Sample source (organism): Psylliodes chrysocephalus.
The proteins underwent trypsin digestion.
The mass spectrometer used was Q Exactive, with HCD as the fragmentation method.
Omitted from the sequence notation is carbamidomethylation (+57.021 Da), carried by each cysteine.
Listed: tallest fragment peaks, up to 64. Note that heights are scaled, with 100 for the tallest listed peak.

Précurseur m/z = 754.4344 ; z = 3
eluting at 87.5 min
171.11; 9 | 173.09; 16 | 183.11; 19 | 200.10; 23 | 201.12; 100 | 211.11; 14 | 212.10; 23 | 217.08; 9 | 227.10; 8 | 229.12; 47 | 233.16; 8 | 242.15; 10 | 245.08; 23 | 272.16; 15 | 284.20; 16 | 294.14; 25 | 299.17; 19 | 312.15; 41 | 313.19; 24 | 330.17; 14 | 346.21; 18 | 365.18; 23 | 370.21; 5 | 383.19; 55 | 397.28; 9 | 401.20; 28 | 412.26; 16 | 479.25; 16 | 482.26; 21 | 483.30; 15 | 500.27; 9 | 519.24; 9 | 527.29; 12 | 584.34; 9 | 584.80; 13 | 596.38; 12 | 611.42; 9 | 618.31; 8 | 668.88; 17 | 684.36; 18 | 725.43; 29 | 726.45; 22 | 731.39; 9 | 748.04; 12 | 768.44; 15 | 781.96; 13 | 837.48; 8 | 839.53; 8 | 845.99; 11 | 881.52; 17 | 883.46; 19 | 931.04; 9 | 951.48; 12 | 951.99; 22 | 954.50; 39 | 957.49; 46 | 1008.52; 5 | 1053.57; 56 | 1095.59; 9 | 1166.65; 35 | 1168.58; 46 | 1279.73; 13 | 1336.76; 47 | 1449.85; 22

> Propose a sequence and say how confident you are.
EVTAVAQIIGLIVADTHAIAQK
Conf.: high, 99%

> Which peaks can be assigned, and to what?
y_3: 346.21
y_7: 768.44
y_8: 883.46
y_9: 954.50
y_10: 1053.57
y_10 2+: 527.29
y_11: 1166.65
y_12: 1279.73
y_13: 1336.76
y_13 2+: 668.88
y_14: 1449.85
y_14 2+: 725.43
y_15 2+: 781.96
y_16 2+: 845.99
y_17 2+: 881.52
y_18 2+: 931.04
b_2: 229.12
b_3: 330.17
b_4: 401.20
b_5: 500.27
y_16-NH3 2+: 837.48
b_2-H2O: 211.11
b_3-H2O: 312.15
b_4-H2O: 383.19
b_5-H2O: 482.26
a_2: 201.12
AV internal: 171.11
TA internal: 173.09
AQ internal: 200.10
DT internal: 217.08
QI internal: 242.15
VTA internal: 272.16
IIG internal: 284.20
VAQ internal: 299.17
AQI internal: 313.19
AVAQ internal: 370.21
IIGL internal: 397.28
VAQI internal: 412.26

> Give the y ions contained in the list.
y3, y7, y8, y9, y10, y11, y12, y13, y14, y15, y16, y17 and y18.

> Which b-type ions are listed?
b2, b3, b4 and b5.

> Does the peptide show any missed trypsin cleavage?
Count: 0.

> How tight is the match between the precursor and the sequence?
Compared with the calculated m/z (754.4336), the error amounts to +1.0 ppm.